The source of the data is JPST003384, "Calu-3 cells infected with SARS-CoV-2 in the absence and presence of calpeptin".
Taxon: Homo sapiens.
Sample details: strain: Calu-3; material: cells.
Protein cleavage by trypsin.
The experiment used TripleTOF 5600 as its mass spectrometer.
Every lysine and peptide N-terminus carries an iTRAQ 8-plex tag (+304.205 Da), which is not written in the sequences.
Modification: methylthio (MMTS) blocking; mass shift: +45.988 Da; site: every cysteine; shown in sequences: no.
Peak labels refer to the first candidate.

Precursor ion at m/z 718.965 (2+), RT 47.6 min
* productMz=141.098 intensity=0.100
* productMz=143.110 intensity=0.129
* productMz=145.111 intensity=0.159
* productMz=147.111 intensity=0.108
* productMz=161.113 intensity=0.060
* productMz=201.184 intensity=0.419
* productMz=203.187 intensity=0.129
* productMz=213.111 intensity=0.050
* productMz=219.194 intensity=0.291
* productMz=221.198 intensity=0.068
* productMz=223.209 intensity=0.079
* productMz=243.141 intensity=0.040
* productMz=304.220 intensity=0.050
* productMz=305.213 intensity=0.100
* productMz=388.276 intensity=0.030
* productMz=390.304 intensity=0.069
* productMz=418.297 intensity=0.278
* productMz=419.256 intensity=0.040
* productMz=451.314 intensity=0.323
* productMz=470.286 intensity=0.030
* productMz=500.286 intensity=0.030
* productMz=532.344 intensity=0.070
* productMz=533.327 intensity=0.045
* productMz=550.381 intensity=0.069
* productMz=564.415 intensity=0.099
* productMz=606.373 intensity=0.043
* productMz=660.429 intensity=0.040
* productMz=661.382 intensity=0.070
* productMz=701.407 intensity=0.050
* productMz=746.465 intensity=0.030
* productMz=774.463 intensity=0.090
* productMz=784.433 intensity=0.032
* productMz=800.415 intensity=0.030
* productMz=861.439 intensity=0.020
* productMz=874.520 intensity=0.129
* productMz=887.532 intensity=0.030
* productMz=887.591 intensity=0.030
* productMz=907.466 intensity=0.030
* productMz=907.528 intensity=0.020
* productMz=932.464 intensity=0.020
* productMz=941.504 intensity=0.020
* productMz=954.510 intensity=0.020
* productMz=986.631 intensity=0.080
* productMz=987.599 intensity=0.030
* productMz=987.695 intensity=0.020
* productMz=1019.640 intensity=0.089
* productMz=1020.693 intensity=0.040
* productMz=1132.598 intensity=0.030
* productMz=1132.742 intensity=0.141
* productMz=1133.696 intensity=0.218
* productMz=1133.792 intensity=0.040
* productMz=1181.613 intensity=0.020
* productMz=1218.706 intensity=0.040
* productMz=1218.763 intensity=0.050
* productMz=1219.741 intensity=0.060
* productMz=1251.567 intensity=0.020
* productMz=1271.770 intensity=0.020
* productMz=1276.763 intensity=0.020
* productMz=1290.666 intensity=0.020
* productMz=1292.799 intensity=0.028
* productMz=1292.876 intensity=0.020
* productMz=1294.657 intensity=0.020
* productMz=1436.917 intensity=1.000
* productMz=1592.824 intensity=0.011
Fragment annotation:
451.314  y(1)
550.381  y(2)
1019.640  y(6)
418.297  b(1)
532.344  b(2)
661.382  b(3)
774.463  b(4)
986.631  b(6)
887.591  y(5)-18
390.304  a(1)
305.213  cleaved tag
Likeliest peptide: LNELLVK
Match probability: 98%
PTMs: only the fixed ones; Elemental formula: C52[13C]14H117N15[15N]2O17; Calculated mass: 1435.9224 Da; Matched intensity: 23%; Backbone bonds with an ion: 6 of 6; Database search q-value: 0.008; Order not shown by the fragments: none